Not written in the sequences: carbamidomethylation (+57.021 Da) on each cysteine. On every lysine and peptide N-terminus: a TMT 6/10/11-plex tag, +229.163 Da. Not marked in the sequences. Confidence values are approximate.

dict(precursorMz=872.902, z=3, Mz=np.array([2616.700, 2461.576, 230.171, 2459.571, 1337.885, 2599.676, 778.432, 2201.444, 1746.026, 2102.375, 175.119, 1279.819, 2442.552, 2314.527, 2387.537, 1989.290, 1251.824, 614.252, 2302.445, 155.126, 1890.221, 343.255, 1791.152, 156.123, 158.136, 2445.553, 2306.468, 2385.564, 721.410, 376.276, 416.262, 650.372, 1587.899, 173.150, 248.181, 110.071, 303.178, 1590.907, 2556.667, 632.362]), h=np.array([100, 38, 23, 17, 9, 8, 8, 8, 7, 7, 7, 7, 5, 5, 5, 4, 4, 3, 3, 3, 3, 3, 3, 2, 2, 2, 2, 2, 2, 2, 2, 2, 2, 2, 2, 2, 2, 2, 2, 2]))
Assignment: GKFMKPGKVVLVLAGR 0.99
Modified residues: only the fixed ones
Elemental formula: C111[13C]16H218N26[15N]4O25S
Theoretical neutral mass: 2615.6848 Da
Matched intensity: 59%
Cleavages seen: 9 of 15
From protein: Large ribosomal subunit protein eL27 (RPL27, P61353)
Protein positions: 2-17
Residues the ladder does not order: G1-K5, P6-K8
Explained peaks: 175.119 = y1 | 230.171 = whole tag | 303.178 = y3 | 416.262 = y4 | 1251.824 = a5 | 1279.819 = b5 | 1337.885 = y11 | 1791.152 = b8 | 1890.221 = b9 | 1989.290 = b10 | 2102.375 = b11 | 2201.444 = b12 | 2314.527 = b13 | 2385.564 = b14 | 2616.700 = precursor

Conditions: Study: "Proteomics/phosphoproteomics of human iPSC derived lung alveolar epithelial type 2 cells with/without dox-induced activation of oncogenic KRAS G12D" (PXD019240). organism=Homo sapiens. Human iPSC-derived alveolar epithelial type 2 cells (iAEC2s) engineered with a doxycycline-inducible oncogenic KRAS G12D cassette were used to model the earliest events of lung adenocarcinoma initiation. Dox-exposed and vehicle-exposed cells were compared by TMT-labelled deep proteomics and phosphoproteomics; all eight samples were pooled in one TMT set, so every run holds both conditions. Sample details: strain: iPSC line with NKX2-1 GFP and SFTPC tdTomato reporters; material: iPSC-derived alveolar epithelial type 2 cells; genotype: doxycycline-inducible KRAS G12D in AAVS1; extract: whole proteome; tmt mix: doxycycline vs vehicle. Digestion of the proteins employed trypsin. The mass spectrometer was Q Exactive HF-X. The software merged each recognised isotope cluster into one peak at charge 1.